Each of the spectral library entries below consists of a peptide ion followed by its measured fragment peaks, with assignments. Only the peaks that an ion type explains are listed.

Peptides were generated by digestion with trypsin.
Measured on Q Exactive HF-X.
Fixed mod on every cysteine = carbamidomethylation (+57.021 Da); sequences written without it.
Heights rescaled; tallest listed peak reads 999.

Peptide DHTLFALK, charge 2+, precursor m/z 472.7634
110.071	349	immonium H
120.081	499	immonium F
129.102	928	y1-H2O
130.086	726	y1-NH3
147.112	999	y1
187.143	794	internal TL-CO
215.138	341	internal TL
225.099	294	a2
235.082	134	b2-H2O
253.092	912	b2
260.196	305	y2
331.232	159	y3
336.130	164	b3-H2O
354.139	176	b3
362.205	122	internal TLF
433.242	160	internal TLFA
449.209	171	b4-H2O
463.756	120	precursor-H2O²⁺
467.221	121	b4
614.291	249	b5
667.312	181	b6-H2O
685.326	203	b6
692.436	317	y6
Probability: 0.99

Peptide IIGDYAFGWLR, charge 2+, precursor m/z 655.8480
120.081	165	immonium F
136.076	128	immonium Y
175.119	219	y1
199.180	919	a2
227.175	175	b2
678.370	205	y5
749.403	165	y6
912.473	335	y7
1084.521	999	y9
1197.596	129	y10
Probability: 0.99